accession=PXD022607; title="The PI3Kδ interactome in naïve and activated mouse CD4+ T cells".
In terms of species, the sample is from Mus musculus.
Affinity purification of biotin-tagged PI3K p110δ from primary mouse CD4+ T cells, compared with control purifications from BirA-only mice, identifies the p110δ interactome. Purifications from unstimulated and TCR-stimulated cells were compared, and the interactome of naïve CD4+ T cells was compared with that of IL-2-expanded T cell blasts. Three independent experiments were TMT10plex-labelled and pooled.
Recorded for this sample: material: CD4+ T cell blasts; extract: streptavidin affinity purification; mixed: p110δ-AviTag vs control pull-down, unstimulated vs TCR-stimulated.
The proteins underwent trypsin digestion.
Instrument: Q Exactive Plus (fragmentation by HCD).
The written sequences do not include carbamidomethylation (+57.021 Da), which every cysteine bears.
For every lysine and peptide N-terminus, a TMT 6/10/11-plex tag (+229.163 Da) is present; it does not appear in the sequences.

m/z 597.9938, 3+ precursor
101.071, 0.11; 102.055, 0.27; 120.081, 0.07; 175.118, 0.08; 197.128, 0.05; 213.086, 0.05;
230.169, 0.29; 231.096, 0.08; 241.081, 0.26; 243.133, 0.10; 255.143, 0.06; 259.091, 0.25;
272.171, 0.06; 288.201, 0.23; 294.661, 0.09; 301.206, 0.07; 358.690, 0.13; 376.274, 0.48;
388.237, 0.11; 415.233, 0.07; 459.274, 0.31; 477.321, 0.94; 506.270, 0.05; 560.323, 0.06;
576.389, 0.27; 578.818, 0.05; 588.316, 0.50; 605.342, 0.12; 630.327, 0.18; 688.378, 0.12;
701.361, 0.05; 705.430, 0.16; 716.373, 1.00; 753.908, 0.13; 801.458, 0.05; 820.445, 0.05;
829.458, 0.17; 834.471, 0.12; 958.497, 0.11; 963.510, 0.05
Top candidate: ASAEQIEEEVTK
Conf.: almost certain, 99%
Next best: none in contention
Mods: only the fixed ones; Calculated mass: 1790.9668 Da; Error: -4.0 ppm; Matched intensity: 80%; Bonds covered: 11 of 11; Source protein: Histidine--tRNA ligase, cytoplasmic (Hars1, Q61035); Residues: 26-37; Protein's organism: Mus musculus; Observed mass: 1790.960 Da
Assignments: 376.274 [y1] | 477.321 [y2] | 576.389 [y3] | 705.430 [y4] | 834.471 [y5] | 963.510 [y6] | 301.206 [b1] | 388.237 [b2] | 459.274 [b3] | 588.316 [b4] | 716.373 [b5] | 829.458 [b6] | 958.497 [b7] | 560.323 [a4] | 688.378 [a5] | 801.458 [a6] | 231.096 [int EE-CO] | 241.081 [int EE-H2O] | 243.133 [int IE] | 259.091 [int EE] | 101.071 [Imm-Q] | 102.055 [Imm-E] | 230.169 [tag ion]